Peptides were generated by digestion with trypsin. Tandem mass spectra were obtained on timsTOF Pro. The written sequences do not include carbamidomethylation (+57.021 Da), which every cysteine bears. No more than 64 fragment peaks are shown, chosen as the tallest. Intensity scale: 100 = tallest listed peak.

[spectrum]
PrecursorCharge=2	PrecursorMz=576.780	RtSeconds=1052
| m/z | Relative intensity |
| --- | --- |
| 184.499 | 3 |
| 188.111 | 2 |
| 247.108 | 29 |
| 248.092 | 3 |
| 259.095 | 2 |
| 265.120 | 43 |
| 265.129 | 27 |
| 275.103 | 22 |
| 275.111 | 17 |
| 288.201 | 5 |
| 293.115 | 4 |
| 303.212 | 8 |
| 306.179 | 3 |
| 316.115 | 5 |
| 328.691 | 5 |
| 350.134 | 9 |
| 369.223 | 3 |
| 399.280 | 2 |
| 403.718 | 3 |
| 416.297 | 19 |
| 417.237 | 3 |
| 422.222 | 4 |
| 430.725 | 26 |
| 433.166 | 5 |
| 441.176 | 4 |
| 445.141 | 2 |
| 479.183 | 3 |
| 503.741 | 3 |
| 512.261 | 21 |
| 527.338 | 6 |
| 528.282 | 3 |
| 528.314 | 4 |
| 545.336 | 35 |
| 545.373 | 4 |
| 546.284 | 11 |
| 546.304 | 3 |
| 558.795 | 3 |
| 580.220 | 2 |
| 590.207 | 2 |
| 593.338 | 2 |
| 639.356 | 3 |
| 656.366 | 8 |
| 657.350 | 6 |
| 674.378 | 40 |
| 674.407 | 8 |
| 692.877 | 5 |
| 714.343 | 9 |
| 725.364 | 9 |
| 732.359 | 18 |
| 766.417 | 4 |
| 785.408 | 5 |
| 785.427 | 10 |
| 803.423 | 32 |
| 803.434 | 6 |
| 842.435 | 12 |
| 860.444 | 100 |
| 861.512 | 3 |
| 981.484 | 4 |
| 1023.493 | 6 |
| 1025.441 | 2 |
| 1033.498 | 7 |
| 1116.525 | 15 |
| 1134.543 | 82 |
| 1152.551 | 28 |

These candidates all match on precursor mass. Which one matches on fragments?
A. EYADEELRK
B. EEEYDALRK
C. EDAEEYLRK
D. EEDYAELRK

A, i.e. EYADEELRK. Matches among the b and y ions: 10 for A, 5 for B, 5 for C and 6 for D.

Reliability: 99%
Fragment annotation: y2 (303.212) | y3 (416.297) | y4 (545.336) | y5 (674.378) | y7 (860.444) | y7(2+) (430.725) | y8 (1023.493) | y8(2+) (512.261) | b2 (293.115) | b4 (479.183) | y4-H2O (527.338) | y4-NH3 (528.314) | y5-H2O (656.366) | y5-NH3 (657.350) | y5-H2O(2+) (328.691) | y7-H2O (842.435) | y8-NH3(2+) (503.741) | b2-H2O (275.103) | b5-H2O (590.207) | a2 (265.120) | precursor (1152.551) | ADE internal (316.115) | YAD internal (350.134)